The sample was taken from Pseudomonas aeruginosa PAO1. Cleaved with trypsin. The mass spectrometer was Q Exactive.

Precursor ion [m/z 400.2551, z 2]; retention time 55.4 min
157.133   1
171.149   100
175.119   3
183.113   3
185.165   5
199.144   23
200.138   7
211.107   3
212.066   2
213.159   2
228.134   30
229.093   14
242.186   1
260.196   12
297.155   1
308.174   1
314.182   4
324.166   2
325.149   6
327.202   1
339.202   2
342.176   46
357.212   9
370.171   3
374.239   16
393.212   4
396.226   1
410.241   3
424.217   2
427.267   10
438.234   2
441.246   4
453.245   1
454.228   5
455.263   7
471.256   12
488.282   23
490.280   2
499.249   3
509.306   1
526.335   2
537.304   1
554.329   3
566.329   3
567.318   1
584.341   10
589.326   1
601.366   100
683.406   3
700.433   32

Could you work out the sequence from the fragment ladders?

The precursor is at m/z 400.2551, its charge is 2+, and its neutral mass is 798.496 Da.

y series | from C-terminus | start H2O + H+ (19.018):
y2 260.196: +241.178 = a gap consistent with K + L/I
y3 374.239: +114.043 = N
y4 488.282: +114.043 = N
y5 601.366: +113.084 = L/I
y6 700.433: +99.067 = V
Beyond the last y ion, up to the whole peptide (MH+): 99.07 = V

Together the steps give VVLNN<gap 241.178>, with each open stretch written as its mass. L = Leu or Ile.

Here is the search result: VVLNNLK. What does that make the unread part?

241.178 = LK (calculated 241.179)
Peptide mass: 798.496 Da (calculated).

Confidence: 99%
Peaks accounted for:
601.366,y5
171.149,a2
342.176,LNN internal
700.433,y6
228.134,LN internal
199.144,b2
488.282,y4
374.239,y3
229.093,NN internal
260.196,y2
471.256,y4-NH3
584.341,y5-NH3
357.212,y3-NH3
200.138,LN-CO internal
455.263,LNNL internal
185.165,VL-CO internal
441.246,VLNN internal
683.406,y6-NH3
213.159,VL internal
327.202,VLN internal
242.186,y2-H2O